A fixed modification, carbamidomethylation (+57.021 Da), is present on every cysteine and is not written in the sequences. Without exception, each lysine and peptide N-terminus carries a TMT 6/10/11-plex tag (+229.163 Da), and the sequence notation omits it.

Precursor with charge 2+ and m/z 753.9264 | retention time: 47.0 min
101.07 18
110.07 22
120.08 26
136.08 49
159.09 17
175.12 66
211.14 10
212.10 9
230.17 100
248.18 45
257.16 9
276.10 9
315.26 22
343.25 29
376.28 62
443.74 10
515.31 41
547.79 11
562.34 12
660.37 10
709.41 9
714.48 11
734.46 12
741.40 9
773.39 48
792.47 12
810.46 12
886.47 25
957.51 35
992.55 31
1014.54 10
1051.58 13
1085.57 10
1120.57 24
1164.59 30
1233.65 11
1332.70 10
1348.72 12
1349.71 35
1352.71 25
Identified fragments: [(175.12, "y1"), (734.46, "y6"), (992.55, "y8"), (1164.59, "y10"), (343.25, "b1"), (515.31, "b3"), (773.39, "b5"), (886.47, "b6"), (957.51, "b7"), (1120.57, "b8"), (1233.65, "b9"), (257.16, "y2-NH3"), (315.26, "a1"), (136.08, "immonium Y"), (230.17, "intact tag")]
Rank 1: IGDEEIAYLVR
How sure: 99%
Alternatives: -
Theoretical neutral mass: 1505.8292 Da
Explained intensity: 55%
Bonds covered: 8 of 10
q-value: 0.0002
Protein match: Replication factor C subunit 4 (Rfc4, F7FPS8)
Protein positions: 222-232
Measured neutral mass: 1505.838 Da

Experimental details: Species: Rattus norvegicus. Sample details: material: adenohypophysis; multiplexed conditions: negative control and GnRH (gonadorelin) treated. enzyme=trypsin. The instrument in this experiment was Q Exactive HF; ions were fragmented by HCD.